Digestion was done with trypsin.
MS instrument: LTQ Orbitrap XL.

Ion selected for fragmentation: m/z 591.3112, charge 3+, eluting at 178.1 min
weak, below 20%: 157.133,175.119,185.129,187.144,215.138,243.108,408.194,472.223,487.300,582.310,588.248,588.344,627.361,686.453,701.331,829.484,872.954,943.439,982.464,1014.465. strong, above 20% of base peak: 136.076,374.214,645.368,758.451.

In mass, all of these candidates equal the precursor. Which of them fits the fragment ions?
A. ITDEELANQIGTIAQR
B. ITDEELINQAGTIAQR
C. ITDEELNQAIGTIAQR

Option C. Count of matched b and y ions: 10 for A, 8 for B and 12 for C.

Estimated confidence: 99%
Fragment ions: 645.368 -> y6; 758.451 -> y7; 374.214 -> y3; 175.119 -> y1; 588.248 -> b5; 829.484 -> y8; 187.144 -> a2; 588.344 -> y5; 215.138 -> b2; 157.133 -> internal AI-CO; 627.361 -> y6-H2O; 487.300 -> y4; 701.331 -> b6; 243.108 -> internal NQ; 1014.465 -> b9; 943.439 -> b8; 185.129 -> internal AI